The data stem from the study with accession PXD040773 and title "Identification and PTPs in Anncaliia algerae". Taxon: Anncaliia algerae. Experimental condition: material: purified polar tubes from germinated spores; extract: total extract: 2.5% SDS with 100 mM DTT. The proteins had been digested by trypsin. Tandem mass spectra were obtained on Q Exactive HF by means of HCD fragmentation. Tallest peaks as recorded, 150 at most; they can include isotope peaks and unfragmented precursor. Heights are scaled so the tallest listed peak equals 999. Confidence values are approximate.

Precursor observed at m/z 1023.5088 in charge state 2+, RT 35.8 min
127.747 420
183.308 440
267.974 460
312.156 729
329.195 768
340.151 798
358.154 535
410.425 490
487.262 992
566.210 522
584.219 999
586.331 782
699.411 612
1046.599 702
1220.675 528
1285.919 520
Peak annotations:
329.195: y3
487.262: y5
586.331: y6
699.411: y7
1220.675: y12
340.151: b3
584.219: b5
566.210: b5-H2O
312.156: a3
Ranked matches:
1) [Gln->pyro-Glu]-QDIEDLESSPHIIVGTPGR - 90%
Calculated mass: 2045.0065 Da
Explained intensity: 65%
Protein: Uncharacterized protein (H312_02877, A0A059EXT2)
Residues: 127-145
Taxon: Anncaliia algerae
Observed mass: 2045.003 Da
Order taken from the database: Q1-I3, E4-D5, L6-E7, S8-I12, G15-T16, P17-R19